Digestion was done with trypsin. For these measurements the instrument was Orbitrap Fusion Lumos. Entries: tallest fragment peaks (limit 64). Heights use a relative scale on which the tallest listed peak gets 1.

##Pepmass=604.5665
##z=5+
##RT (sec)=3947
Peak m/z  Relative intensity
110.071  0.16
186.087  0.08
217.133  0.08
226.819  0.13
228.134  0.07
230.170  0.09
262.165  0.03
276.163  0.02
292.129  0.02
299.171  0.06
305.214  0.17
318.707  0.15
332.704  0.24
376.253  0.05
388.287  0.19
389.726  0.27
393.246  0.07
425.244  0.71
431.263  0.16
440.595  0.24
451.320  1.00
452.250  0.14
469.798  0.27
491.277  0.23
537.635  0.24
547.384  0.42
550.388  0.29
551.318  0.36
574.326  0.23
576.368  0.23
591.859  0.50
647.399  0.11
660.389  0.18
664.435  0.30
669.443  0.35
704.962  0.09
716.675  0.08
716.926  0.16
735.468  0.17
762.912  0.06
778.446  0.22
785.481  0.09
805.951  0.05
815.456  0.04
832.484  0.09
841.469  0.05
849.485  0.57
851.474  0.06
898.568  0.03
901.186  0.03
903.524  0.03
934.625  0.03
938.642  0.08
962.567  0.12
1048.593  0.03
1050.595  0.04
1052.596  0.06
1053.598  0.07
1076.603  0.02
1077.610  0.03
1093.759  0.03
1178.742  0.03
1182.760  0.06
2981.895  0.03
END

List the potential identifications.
{"[+304.2071]-SNK[+304.2071]PFHYQAPFPLK[+304.2071]K[+304.2071]": "very high"}

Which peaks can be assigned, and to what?
y1 = 451.32; b5++ = 591.86; y4++ = 547.38; y6++ = 669.44; b3++ = 469.80; b8+++ = 537.64; b6+++ = 440.60; b6++ = 660.39; whole tag = 305.21; immonium H = 110.07; y7++ = 704.96; b8++ = 805.95; b9++ = 841.47; y4 = 1093.76
Looks chimeric with: [+304.2071]-M[+15.9949]VINALNANVK[+304.2071] (3+, m/z 604.36): y2 = 550.39; b2 = 551.32; y3 = 664.44; y4 = 735.47; b4 = 778.45; b5 = 849.49; b6 = 962.57; b7 = 1076.60